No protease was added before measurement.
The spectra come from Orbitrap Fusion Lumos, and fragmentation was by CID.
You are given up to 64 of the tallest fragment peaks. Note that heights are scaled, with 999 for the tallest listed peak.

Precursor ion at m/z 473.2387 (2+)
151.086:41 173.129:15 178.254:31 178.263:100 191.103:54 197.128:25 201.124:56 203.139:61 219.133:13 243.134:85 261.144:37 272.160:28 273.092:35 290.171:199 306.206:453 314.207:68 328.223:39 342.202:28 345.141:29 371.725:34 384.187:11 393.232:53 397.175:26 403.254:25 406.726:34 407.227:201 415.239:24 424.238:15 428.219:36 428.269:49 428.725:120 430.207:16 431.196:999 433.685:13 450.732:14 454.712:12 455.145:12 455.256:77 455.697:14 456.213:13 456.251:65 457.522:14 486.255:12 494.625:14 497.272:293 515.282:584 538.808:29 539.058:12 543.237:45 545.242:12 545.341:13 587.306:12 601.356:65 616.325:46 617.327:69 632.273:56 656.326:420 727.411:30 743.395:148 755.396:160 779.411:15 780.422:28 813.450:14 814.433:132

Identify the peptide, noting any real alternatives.
SLISNPPAM[+15.9949] (confident, 99%)

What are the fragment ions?
173.13 -> a2, 201.12 -> b2, 314.21 -> b3, 431.20 -> y4, 497.27 -> b5-18, 515.28 -> b5, 545.24 -> y5, 632.27 -> y6, 780.42 -> b8
Likely co-fragmented peptide: SEQPTLVTA (2+), giving 191.10 -> y2, 290.17 -> y3, 345.14 -> b3, 403.25 -> y4, 543.24 -> b5, 601.36 -> y6, 656.33 -> b6, 755.40 -> b7